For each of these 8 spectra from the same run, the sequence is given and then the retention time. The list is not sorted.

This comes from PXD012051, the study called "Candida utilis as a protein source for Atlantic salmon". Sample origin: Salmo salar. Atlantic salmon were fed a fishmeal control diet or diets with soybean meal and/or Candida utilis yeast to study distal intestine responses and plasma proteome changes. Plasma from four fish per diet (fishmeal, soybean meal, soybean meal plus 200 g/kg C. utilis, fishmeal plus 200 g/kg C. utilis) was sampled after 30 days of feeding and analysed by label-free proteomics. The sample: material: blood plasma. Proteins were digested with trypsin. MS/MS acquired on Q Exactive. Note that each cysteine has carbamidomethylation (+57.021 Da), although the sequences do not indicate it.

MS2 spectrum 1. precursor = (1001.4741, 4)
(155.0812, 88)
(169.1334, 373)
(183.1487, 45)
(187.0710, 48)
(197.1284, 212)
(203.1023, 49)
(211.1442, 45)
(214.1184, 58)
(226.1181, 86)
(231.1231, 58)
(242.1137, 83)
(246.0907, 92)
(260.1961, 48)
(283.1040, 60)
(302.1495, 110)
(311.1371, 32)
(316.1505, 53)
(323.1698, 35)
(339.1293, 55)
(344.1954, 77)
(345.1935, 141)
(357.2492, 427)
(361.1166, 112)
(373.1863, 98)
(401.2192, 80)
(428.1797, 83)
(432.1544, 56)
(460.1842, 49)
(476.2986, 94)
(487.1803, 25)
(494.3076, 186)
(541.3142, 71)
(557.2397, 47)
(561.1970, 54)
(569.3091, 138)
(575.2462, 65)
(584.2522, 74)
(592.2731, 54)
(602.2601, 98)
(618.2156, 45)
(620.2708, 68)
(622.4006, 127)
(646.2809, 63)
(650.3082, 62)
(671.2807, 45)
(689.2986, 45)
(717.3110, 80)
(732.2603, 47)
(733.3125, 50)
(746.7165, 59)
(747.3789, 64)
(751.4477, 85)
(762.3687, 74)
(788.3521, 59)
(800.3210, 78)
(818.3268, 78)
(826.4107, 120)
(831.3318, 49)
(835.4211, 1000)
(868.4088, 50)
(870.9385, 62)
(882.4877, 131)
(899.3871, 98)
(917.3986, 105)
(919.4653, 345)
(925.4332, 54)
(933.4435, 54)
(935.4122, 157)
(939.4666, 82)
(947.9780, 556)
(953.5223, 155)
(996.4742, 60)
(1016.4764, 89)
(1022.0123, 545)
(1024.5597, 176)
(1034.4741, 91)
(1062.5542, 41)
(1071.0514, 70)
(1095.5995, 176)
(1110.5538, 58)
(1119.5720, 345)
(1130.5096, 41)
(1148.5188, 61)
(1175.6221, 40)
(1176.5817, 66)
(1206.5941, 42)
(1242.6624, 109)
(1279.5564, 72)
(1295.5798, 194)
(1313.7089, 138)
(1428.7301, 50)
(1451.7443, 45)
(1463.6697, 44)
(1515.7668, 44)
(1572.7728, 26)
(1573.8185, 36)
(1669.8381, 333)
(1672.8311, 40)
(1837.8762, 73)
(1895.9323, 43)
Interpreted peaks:
y2 +LK: 260.1961
y3 +P: 357.2492
y4 +H: 494.3076
y5 +K: 622.4006
y6 +E: 751.4477
y7 +M: 882.4877
y8 +A: 953.5223
y9 +A: 1024.5597
y10 +A: 1095.5995
y11 +F: 1242.6624
y12 +A: 1313.7089
y13 +D: 1428.7301
y14 +S: 1515.7668
y15 +G: 1572.7728
y16 +P: 1669.8381
y16(2+): 835.4211
y17(2+) +A: 870.9385
y18(2+) +P: 919.4653
y19(2+) +G: 947.9780
y21(2+) +VF: 1071.0514
y22(2+) +P: 1119.5720
y22(3+): 746.7165
y23(2+) +N: 1176.5817
b2 +TT: 203.1023
b6: 620.2708
b9 +SEV: 935.4122
b10 +V: 1034.4741
b11 +N: 1148.5188
b12 +M: 1279.5564
y4-H2O: 476.2986
y16-H2O(2+): 826.4107
y19-NH3(2+): 939.4666
y22-H2O(2+): 1110.5538
b3-H2O: 242.1137
b6-H2O: 602.2601
b7-H2O: 689.2986
b8-H2O: 818.3268
b9-H2O: 917.3986
b10-H2O: 1016.4764
b11-H2O: 1130.5096
a6: 592.2731
internal-GP: 155.0812
internal-PV-CO: 169.1334
internal-PL-CO: 183.1487
internal-DA: 187.0710
internal-PV: 197.1284
internal-PL: 211.1442
internal-VN: 214.1184
internal-GPA: 226.1181
internal-NM: 246.0907
internal-FGP: 302.1495
internal-SEV: 316.1505
internal-GPAP: 323.1698
internal-PVF: 344.1954
internal-NMD: 361.1166
internal-FGPA: 373.1863
internal-PVFG: 401.2192
internal-PGSDA: 428.1797
internal-NMDA: 432.1544
internal-VNMD: 460.1842
internal-PVFGPA: 569.3091
internal-PGSDAF: 575.2462
Possible sequences:
1. TTGCSLSEVVNMDAEGNPVFGPAPGSDAFAAAMEKHPLK (0.99)
tR = 108.6 min

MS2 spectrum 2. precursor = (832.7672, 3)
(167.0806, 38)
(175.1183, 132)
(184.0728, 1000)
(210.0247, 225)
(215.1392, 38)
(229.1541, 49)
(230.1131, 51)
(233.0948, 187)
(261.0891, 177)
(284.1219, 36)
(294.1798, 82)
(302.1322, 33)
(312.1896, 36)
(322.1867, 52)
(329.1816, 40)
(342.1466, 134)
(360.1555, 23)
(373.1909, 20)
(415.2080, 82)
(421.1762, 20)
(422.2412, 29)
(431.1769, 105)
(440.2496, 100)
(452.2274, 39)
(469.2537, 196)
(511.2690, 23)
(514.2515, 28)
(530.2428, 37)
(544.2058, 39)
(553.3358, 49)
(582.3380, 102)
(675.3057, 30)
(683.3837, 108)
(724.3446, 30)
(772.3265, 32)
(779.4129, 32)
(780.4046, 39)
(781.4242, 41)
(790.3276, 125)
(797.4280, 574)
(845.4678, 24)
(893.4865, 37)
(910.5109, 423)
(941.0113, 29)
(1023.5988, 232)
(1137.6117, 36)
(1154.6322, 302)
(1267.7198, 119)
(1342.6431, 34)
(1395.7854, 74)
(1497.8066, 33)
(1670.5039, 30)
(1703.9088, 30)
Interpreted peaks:
y1 +R: 175.1183
y2 +F: 322.1867
y3 +F: 469.2537
y4 +I: 582.3380
y5 +T: 683.3837
y6 +N: 797.4280
y7 +I: 910.5109
y8 +L: 1023.5988
y9 +M: 1154.6322
y10 +L: 1267.7198
y11 +Q: 1395.7854
b2 +EM: 261.0891
b3 +V: 360.1555
b6 +SDL: 675.3057
b7 +D: 790.3276
b12: 1342.6431
y3-NH3: 452.2274
y6-H2O: 779.4129
y6-NH3: 780.4046
y7-NH3: 893.4865
y9-NH3: 1137.6117
y14-NH3(2+): 845.4678
b3-H2O: 342.1466
b5-H2O: 544.2058
a2: 233.0948
internal-LT: 215.1392
internal-TQ: 230.1131
internal-VSD-H2O: 284.1219
internal-PLT-H2O: 294.1798
internal-VSD: 302.1322
internal-PLT: 312.1896
internal-INT: 329.1816
internal-QLM: 373.1909
internal-SDLD: 431.1769
internal-PLTQ: 440.2496
internal-PLTQL: 553.3358
Possible sequences:
1. EMVSDLDPLTQLMLINTIFFR (0.99)
tR = 163.3 min

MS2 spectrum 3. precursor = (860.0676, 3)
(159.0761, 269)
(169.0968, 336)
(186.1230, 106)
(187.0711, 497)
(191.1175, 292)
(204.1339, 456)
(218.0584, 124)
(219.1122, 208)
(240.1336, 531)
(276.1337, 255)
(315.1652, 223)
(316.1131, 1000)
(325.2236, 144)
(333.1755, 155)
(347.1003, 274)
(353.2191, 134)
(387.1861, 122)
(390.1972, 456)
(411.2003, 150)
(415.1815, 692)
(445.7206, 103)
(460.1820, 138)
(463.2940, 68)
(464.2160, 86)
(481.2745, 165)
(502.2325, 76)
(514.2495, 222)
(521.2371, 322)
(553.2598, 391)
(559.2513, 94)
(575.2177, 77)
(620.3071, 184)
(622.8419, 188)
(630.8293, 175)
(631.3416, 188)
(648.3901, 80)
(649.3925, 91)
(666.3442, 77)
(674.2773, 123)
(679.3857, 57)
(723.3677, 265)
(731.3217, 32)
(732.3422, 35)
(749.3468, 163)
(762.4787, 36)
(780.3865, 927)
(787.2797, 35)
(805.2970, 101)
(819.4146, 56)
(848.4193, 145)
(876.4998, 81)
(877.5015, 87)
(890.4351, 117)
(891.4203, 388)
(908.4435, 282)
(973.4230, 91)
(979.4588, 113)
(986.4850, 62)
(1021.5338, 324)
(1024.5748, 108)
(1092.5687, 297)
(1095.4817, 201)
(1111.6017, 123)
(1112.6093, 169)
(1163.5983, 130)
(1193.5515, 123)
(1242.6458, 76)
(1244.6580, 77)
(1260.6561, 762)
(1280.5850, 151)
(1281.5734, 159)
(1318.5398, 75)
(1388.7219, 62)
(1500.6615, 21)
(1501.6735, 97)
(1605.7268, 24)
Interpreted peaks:
y2 +GK: 204.1339
y3 +E: 333.1755
y4 +G: 390.1972
y5 +Y: 553.2598
y6 +L: 666.3442
y7 +G: 723.3677
y8 +G: 780.3865
y9 +Q: 908.4435
y10 +L: 1021.5338
y11 +A: 1092.5687
y12 +A: 1163.5983
y13 +P: 1260.6561
y13(2+): 630.8293
y15 +GA: 1388.7219
b2 +DA: 187.0711
b3 +E: 316.1131
b4 +V: 415.1815
b5 +V: 514.2495
b6 +C: 674.2773
b9 +GEL: 973.4230
b13: 1318.5398
y2-H2O: 186.1230
y3-H2O: 315.1652
y9-H2O: 890.4351
y9-NH3: 891.4203
y9-H2O(2+): 445.7206
y13-H2O: 1242.6458
a2: 159.0761
a4: 387.1861
internal-AP: 169.0968
internal-CG: 218.0584
internal-APA: 240.1336
internal-CGE: 347.1003
internal-PAAL: 353.2191
internal-CGEL: 460.1820
internal-PAALQ: 481.2745
Possible sequences:
1. DAEVVCGELGCGAPAALQGGLYGEGK (0.99)
Likely also present: AFGYSVDMVEVGMEGK/2 at m/z 859.89, with b2 219.1122, b3 276.1337, y4 464.2160, y5 521.2371, y6 620.3071, y7 749.3468, y8 848.4193, y9 979.4588, y11 1193.5515, y12 1280.5850, y14 1500.6615
tR = 99.5 min

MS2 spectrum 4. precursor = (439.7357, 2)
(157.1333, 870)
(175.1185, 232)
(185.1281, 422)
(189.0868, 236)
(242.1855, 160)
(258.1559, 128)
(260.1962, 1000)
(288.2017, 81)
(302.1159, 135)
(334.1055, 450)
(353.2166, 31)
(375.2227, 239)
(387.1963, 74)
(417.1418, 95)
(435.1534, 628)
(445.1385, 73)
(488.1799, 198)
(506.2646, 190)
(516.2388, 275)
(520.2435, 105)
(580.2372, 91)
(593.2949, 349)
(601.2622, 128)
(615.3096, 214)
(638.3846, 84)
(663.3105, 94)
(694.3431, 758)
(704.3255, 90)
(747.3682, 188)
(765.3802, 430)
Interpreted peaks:
y2 +IK: 260.1962
y3 +D: 375.2227
y4 +M: 506.2646
y5 +S: 593.2949
y6 +T: 694.3431
y7 +A: 765.3802
b2 +LA: 185.1281
y2-H2O: 242.1855
y7-H2O: 747.3682
b6-H2O: 601.2622
a2: 157.1333
internal-TS: 189.0868
internal-SMD: 334.1055
internal-TSMD: 435.1534
Possible sequences:
1. LATSMDIK (0.99)
tR = 40.7 min

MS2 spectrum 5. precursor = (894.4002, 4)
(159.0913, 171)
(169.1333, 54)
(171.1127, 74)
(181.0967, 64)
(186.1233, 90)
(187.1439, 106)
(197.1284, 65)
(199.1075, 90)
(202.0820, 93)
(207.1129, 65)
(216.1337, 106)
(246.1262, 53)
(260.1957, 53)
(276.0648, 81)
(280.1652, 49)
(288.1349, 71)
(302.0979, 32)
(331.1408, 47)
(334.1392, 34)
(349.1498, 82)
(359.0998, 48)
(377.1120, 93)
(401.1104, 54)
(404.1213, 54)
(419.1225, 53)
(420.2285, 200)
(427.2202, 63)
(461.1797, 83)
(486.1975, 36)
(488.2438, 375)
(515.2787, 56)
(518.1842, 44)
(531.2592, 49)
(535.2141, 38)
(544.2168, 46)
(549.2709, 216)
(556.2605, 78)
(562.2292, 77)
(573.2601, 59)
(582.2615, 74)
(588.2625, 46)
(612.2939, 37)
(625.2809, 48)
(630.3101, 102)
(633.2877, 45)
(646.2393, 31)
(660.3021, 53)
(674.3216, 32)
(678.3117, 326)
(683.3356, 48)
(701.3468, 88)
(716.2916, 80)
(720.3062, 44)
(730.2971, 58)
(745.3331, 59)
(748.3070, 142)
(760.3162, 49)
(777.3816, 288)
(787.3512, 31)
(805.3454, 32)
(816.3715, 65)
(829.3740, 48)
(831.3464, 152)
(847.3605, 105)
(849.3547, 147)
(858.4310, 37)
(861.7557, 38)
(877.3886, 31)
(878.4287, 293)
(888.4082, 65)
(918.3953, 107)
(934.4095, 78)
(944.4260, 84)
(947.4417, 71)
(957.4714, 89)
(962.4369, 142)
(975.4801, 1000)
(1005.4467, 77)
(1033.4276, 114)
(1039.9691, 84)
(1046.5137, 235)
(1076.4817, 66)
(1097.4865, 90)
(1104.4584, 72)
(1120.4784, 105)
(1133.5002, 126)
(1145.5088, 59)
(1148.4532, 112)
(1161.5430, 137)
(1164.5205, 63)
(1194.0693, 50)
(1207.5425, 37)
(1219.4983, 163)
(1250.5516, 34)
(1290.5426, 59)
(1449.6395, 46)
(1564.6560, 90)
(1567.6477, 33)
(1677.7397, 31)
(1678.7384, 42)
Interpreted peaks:
y2 +IK: 260.1957
y3 +C: 420.2285
y4 +E: 549.2709
y5 +E: 678.3117
y6 +V: 777.3816
y7 +T: 878.4287
y8 +P: 975.4801
y8(2+): 488.2438
y9 +A: 1046.5137
y10 +D: 1161.5430
y12 +CQ: 1449.6395
y13 +D: 1564.6560
y14 +I: 1677.7397
y18(2+): 1039.9691
y19(2+) +D: 1097.4865
b2 +GK: 186.1233
b4 +CD: 461.1797
b5 +T: 562.2292
b6 +W: 748.3070
b7 +T: 849.3547
b8 +I: 962.4369
b9 +N: 1076.4817
b10(2+) +S: 582.2615
b17(3+): 633.2877
b21(3+): 805.3454
y4-H2O: 531.2592
y5-H2O: 660.3021
y8-H2O: 957.4714
b5-H2O: 544.2168
b6-H2O: 730.2971
b7-H2O: 831.3464
b8-H2O: 944.4260
b10-H2O: 1145.5088
b10-H2O(2+): 573.2601
internal-PT-CO: 171.1127
internal-PT-H2O: 181.0967
internal-PT: 199.1075
internal-NS: 202.0820
internal-SK: 216.1337
internal-CD: 276.0648
internal-TW: 288.1349
internal-DGE: 302.0979
internal-NSF-H2O: 331.1408
internal-FAD: 334.1392
internal-NSF: 349.1498
internal-CDT-H2O: 359.0998
internal-CDT: 377.1120
internal-EEC-H2O: 401.1104
internal-DCQ: 404.1213
internal-EEC: 419.1225
internal-PTVE: 427.2202
internal-PTVEE: 556.2605
internal-PTVEEC: 716.2916
W immonium: 159.0913
y14 M+1: 1678.7384
Possible sequences:
1. GKCDTWTINSFADGESKIDCQDAPTVEECIK (0.99)
tR = 86.8 min

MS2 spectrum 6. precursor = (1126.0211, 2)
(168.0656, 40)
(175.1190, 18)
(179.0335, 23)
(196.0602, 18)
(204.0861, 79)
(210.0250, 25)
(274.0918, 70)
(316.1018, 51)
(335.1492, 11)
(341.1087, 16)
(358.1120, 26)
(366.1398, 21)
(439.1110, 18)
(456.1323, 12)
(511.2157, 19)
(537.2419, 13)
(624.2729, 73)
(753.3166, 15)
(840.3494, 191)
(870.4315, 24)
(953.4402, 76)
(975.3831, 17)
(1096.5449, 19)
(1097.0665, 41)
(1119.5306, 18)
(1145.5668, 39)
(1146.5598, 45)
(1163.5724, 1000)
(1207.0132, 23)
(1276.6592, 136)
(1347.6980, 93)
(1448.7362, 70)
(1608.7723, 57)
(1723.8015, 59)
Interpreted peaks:
y1 +R: 175.1190
y2 +C: 335.1492
y4 +TT: 537.2419
y5 +S: 624.2729
y6 +E: 753.3166
y7 +S: 840.3494
y8 +I: 953.4402
y10 +PL: 1163.5724
y11 +I: 1276.6592
y12 +A: 1347.6980
y13 +T: 1448.7362
y14 +C: 1608.7723
y15 +D: 1723.8015
b9: 975.3831
y10-H2O: 1145.5668
y10-NH3: 1146.5598
b5-NH3: 511.2157
Possible sequences:
1. GIDNQDCTAIPLISESTTCR (0.85)
2. GIDNQDCTALPLISESTTCR (0.10)
I/L variants: identical fragment masses.
tR = 87.7 min

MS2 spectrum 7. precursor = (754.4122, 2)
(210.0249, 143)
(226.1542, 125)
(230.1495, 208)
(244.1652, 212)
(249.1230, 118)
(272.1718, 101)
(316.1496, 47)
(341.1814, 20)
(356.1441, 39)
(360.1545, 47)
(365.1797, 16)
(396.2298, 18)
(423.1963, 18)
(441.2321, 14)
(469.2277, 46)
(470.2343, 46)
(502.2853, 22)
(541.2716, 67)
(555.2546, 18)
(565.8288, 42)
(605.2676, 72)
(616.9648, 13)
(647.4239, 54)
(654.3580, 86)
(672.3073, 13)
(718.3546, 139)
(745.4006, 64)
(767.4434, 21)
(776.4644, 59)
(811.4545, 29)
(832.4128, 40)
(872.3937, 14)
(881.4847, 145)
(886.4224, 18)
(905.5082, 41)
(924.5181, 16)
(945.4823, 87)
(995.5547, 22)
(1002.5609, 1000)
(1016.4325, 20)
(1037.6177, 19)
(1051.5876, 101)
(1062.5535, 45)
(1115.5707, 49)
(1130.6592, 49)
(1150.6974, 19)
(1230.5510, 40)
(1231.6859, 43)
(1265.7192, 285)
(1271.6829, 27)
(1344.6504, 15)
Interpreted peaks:
y5: 647.4239
y6 +E: 776.4644
y7 +E: 905.5082
y8 +P: 1002.5609
y9 +K: 1130.6592
y9(2+): 565.8288
b3-H2O: 360.1545
a2: 249.1230
parent-H2O(2+): 745.4006
internal-PEE: 356.1441
internal-PEEI: 469.2277
Possible sequences:
1. EFTKPEEIVFLR (0.99)
tR = 82.3 min

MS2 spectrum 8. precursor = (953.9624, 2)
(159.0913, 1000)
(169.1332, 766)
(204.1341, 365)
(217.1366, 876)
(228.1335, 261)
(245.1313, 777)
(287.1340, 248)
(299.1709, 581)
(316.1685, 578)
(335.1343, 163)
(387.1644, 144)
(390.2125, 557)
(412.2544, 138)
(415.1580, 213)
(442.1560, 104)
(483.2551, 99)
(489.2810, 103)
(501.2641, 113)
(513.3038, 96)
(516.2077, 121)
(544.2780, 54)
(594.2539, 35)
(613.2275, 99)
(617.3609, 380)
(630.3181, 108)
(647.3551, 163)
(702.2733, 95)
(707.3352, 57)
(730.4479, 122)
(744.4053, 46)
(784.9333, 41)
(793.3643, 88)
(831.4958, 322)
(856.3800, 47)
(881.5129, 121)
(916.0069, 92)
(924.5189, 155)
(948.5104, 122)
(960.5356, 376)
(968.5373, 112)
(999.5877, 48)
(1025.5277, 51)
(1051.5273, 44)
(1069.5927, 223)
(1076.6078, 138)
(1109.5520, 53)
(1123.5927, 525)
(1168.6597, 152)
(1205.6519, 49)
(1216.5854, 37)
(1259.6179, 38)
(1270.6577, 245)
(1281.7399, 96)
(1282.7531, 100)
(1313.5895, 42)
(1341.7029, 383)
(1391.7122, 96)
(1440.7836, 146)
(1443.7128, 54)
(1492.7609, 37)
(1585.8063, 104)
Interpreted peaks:
y2 +GK: 204.1341
y3 +W: 390.2125
y4 +V: 489.2810
y6 +SA: 647.3551
y9 +STI: 948.5104
y10 +K: 1076.6078
y11 +E: 1205.6519
y13 +DA: 1391.7122
y14 +T: 1492.7609
b3 +[Acetyl]-ADW: 415.1580
b4 +T: 516.2077
b6 +DA: 702.2733
y6-NH3: 630.3181
b5-H2O: 613.2275
a3: 387.1644
W immonium: 159.0913
Possible sequences:
1. [Acetyl]-ADWTDAEKSTISAVWGK (0.99)
tR = 117.5 min